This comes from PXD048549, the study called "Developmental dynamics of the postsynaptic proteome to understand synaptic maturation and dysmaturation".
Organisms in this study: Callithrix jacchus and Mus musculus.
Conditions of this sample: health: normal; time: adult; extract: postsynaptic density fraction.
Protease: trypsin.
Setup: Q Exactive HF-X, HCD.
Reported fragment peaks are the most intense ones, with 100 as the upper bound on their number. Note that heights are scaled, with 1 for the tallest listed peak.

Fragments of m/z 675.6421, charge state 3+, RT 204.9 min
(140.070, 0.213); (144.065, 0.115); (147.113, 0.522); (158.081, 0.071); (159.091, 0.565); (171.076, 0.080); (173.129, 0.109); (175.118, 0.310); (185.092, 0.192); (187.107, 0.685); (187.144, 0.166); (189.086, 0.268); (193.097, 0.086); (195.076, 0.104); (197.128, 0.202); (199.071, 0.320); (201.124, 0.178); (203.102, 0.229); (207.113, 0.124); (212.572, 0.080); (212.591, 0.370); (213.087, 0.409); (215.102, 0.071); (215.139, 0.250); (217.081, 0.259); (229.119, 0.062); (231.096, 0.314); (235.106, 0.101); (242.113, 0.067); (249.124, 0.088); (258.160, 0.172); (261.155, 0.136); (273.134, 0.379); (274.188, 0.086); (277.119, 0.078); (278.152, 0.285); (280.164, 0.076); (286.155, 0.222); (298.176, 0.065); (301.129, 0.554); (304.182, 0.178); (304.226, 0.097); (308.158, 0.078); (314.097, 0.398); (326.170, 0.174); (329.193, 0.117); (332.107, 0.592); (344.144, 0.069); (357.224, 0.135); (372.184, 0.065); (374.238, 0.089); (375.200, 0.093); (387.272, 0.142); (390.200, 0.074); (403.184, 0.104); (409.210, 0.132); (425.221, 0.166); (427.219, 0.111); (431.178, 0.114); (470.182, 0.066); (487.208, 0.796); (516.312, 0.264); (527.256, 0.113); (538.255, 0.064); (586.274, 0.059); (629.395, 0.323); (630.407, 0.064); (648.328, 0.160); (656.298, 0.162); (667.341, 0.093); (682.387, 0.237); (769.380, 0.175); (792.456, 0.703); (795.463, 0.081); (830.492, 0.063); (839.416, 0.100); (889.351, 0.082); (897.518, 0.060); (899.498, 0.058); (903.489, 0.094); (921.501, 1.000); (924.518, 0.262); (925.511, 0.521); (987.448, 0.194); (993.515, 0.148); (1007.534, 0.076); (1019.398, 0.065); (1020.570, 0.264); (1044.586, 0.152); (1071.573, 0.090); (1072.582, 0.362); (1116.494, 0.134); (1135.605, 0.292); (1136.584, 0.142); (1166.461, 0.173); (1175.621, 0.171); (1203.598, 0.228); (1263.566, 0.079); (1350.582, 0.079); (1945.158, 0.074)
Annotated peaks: y1 +K at 147.113, y2 +N at 261.155, y3 +E at 390.200, y4 +H at 527.256, y5 +E at 656.298, y6 +I at 769.380, y8 +SM at 987.448, y9 +E at 1116.494, y10 +F at 1263.566, y11 +S at 1350.582, b2 +ET at 231.096, y3-18 at 372.184, b2-18 at 213.087, b3-18 at 326.170, b4-18 at 427.219, a2 at 203.102
ID: ETLTETSFESMIEHENK
Certainty: strong, 90%
Modified residues: none; Chemical formula: C85H133N21O34S; Mass error: +0.0 ppm; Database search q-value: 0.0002; From protein: Reticulon (RTN4, F7ICF0); Position in protein: 771-787